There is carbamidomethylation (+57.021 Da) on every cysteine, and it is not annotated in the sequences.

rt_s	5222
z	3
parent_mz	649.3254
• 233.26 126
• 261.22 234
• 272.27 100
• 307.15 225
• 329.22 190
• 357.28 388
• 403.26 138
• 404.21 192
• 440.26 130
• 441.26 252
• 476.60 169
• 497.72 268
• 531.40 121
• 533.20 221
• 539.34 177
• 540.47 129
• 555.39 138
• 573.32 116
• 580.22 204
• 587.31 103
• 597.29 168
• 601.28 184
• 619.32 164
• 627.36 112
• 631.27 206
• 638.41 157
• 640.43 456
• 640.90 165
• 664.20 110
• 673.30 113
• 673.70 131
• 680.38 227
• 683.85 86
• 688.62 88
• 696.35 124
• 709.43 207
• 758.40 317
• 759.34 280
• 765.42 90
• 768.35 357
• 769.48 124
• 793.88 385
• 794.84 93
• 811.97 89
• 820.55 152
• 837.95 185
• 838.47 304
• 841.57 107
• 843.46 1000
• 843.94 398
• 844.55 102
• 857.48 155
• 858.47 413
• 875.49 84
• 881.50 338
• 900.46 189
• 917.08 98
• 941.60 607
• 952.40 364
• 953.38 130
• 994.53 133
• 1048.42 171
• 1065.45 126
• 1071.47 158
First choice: DLKPSNLLLNEECLCK
Conf.: 99%
Formula: C82H140N22O28S2
Monoisotopic mass: 1944.9649 Da
Mass error: -5.4 ppm
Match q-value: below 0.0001
Protein match: Mitogen-activated protein kinase (AB1Y20_002178, A0AB34J770)
Organism: Prymnesium parvum
Fragment matches: b3 357.28; y7 952.40; b7 768.35; b8 881.50; y6 838.47; b9^2 497.72; b8^2 441.26; y2 307.15; y8^2 533.20; y5 709.43; y4 580.22; a3 329.22; b15^2 900.46; b11^2 619.32; b14^2 820.55; y3-17 403.26; b9 994.53; y7 isotope 953.38; y8 1065.45; b7 isotope 769.48; b12^2 683.85

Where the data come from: The sample was taken from Prymnesium parvum. Sample conditions: strain: 12B1; material: lyophilized cell pellet; extract: tryptic peptides (urea/SDS lysate). Proteolysis was carried out with trypsin. Peptides were fragmented with CID and the spectra were recorded on Orbitrap Fusion. The fragment scans are low resolution (about ±0.5 m/z).